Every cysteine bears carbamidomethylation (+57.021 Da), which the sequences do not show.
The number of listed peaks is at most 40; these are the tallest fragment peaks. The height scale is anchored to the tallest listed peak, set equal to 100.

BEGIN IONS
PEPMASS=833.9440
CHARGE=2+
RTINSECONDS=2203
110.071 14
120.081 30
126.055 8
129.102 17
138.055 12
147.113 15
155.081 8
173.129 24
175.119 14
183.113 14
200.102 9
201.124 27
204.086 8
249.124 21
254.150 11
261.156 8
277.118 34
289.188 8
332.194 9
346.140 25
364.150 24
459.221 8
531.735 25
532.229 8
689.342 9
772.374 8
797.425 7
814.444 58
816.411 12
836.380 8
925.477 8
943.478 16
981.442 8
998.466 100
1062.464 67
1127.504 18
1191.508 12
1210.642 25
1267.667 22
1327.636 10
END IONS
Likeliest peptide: VTAQGPGLEPTGNIANK (confidence 99%)
Modifications: none; Formula: C71H119N21O25; Calculated monoisotopic mass: 1665.8686 Da; Mass error: +2.9 ppm; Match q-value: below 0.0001; Precursor neutral mass: 1665.873 Da; Residues whose order the peaks leave open: V1-T2, A3-Q4, P6-L8, P10-I14
Assigned peaks: 129.102 (y(1)-H2O), 147.113 (y(1)), 173.129 (a(2)), 183.113 (b(2)-H2O), 201.124 (b(2)), 254.150 (b(3)-H2O), 261.156 (y(2)), 332.194 (y(3)), 814.444 (y(8)), 925.477 (y(9)-H2O), 943.478 (y(9)), 1210.642 (y(12)), 1267.667 (y(13))

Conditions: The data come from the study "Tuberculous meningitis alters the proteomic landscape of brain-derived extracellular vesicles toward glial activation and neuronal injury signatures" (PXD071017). Sample: Oryctolagus cuniculus. Sample conditions: material: brain-derived extracellular vesicles. The proteins were cleaved with trypsin. The instrument in this experiment was Orbitrap Exploris 240.